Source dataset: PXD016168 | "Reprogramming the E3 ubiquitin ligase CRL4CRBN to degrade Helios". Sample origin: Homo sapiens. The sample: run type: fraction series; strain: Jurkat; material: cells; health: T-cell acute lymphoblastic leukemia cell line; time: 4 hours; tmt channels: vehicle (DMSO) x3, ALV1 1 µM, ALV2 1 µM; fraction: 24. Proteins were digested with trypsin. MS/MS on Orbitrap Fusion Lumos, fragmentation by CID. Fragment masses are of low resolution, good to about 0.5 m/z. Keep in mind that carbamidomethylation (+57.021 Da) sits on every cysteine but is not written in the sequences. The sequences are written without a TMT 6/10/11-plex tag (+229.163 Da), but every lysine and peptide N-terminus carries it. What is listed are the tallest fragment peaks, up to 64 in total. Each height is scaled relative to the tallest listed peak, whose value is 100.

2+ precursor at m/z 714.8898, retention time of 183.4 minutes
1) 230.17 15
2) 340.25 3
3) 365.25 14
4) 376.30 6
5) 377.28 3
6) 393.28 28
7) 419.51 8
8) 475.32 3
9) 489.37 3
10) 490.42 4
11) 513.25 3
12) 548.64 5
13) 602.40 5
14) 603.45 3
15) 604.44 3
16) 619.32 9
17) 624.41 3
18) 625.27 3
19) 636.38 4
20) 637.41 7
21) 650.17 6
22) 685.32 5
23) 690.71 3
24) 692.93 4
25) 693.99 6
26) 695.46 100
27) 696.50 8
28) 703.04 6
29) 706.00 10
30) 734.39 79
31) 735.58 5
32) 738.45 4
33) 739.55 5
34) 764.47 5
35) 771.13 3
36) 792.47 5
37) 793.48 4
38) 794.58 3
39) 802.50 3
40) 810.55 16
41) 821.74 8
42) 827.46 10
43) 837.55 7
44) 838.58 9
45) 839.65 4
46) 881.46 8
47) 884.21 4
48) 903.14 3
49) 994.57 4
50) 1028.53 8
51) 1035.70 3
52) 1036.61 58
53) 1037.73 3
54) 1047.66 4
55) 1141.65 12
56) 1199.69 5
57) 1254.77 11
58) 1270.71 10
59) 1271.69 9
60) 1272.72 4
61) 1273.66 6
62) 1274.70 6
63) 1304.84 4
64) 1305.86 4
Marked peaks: 695.46: y5; 810.55: y6; 1036.61: y8; 393.28: b1; 490.42: b2; 619.32: b3; 734.39: b4; 881.46: b5; 1028.53: b6; 1141.65: b7; 1254.77: b8; 792.47: y6-H2O; 365.25: a1; 706.00: p-H2O++; 696.50: y5 13C; 735.58: b4 13C; 1037.73: y8 13C
Candidates, best first: {"YPEN[Deamidated]FFLLR": "near certain"}
Mods: deamidation on N4
Formula: C67[13C]4H102N13[15N]O17
Explained intensity: 61%
Cleavages seen: 8 of 8
Residues whose order the peaks leave open: none